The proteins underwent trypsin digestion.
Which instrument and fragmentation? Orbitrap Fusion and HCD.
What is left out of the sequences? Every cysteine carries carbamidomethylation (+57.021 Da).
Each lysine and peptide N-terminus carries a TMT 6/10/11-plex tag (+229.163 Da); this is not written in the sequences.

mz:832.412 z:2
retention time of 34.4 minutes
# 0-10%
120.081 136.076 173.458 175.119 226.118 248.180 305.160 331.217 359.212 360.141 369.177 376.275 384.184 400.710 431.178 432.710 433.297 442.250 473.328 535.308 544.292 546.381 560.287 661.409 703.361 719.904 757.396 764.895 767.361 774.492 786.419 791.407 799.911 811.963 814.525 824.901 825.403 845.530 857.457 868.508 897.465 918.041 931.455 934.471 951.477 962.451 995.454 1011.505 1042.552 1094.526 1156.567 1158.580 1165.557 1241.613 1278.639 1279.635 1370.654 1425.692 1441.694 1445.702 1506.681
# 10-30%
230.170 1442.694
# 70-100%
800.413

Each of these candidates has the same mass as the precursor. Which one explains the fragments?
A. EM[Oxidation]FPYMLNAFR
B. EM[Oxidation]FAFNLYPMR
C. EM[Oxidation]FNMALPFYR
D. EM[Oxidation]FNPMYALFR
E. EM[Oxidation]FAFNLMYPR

(D)

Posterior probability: 0.99
Marked peaks: 120.081 -> immonium F, 136.076 -> immonium Y, 175.119 -> y1, 230.170 -> tag ion, 305.160 -> y2-NH3, 331.217 -> a1, 359.212 -> b1, 400.710 -> y6 2+, 442.250 -> b2-CH4SO, 703.361 -> b4-CH4SO, 767.361 -> b4, 800.413 -> y6, 897.465 -> y7, 931.455 -> b6-CH4SO, 995.454 -> b6, 1011.505 -> y8, 1094.526 -> b7-CH4SO, 1158.580 -> y9, 1165.557 -> b8-CH4SO, 1241.613 -> y10-CH4SO, 1278.639 -> b9-CH4SO, 1279.635 -> b9-CH4SO M+1